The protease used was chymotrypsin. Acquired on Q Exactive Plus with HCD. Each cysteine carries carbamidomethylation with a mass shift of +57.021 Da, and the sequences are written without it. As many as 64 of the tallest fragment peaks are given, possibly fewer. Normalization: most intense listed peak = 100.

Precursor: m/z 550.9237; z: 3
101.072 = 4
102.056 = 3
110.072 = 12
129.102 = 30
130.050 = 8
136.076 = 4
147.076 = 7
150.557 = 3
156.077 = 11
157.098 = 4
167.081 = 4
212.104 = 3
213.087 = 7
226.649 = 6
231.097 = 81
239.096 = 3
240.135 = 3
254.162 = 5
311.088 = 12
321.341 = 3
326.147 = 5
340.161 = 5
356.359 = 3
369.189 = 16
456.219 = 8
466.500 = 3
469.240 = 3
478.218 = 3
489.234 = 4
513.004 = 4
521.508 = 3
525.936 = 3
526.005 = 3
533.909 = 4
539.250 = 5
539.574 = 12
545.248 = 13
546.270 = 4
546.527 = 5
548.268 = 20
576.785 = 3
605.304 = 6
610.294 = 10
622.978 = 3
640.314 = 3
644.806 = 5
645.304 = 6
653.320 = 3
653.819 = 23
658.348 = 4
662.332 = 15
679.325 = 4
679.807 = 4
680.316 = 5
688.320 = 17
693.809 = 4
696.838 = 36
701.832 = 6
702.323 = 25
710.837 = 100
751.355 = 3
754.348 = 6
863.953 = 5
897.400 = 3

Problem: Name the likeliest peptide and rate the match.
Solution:
- RPDSPGSGNARPNNPD 0.99

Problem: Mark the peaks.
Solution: int(PN) at 212.104; y2-18 at 213.087; y2 at 231.097; b2 at 254.162; int(PNN) at 326.147; b7-18^2+ at 340.161; b3 at 369.189; b4 at 456.219; p-17^3+ at 545.248; b11^2+ at 548.268; b6 at 610.294; b13-18^2+ at 644.806; b13-17^2+ at 645.304; b13^2+ at 653.819; b14-18^2+ at 701.832; b14-17^2+ at 702.323; b14^2+ at 710.837; b8 at 754.348

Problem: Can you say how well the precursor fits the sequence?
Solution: The error is -0.8 ppm, given a calculated m/z of 550.9241.

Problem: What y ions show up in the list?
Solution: y2.